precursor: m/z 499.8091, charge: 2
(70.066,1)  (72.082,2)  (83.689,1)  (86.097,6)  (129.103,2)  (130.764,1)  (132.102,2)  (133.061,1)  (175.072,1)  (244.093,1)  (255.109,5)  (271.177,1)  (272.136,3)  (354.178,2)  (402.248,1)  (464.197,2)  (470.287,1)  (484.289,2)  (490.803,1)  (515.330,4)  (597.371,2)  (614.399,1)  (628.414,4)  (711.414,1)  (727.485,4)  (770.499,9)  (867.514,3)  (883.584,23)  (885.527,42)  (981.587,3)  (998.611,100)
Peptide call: DRVIINRL
Match probability: 60%
Other possibilities: DRVLINRI - 40%
I/L variants: identical fragment masses.
Observed mass: 997.604 Da
Assigned peaks (top candidate):
72.08  V immonium
86.10  L/I immonium
132.10  y_1+
255.11  b_2-NH3+
271.18  y_2-NH3+
272.14  b_2+
354.18  b_3-NH3+
402.25  y_3+
484.29  b_4+
490.80  parent-H2O++
515.33  y_4+
597.37  b_5+
628.41  y_5+
711.41  b_6+
727.49  y_6+
867.51  b_7+
883.58  y_7+
998.61  parent+

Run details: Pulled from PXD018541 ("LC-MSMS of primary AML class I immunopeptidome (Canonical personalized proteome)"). Source species: Homo sapiens. Recorded for this sample: material: leukemic blasts; clinical group: acute myeloid leukemia; extract: MHC class I peptides. No digest: the peptides were measured without adding a protease. Acquired on Q Exactive HF.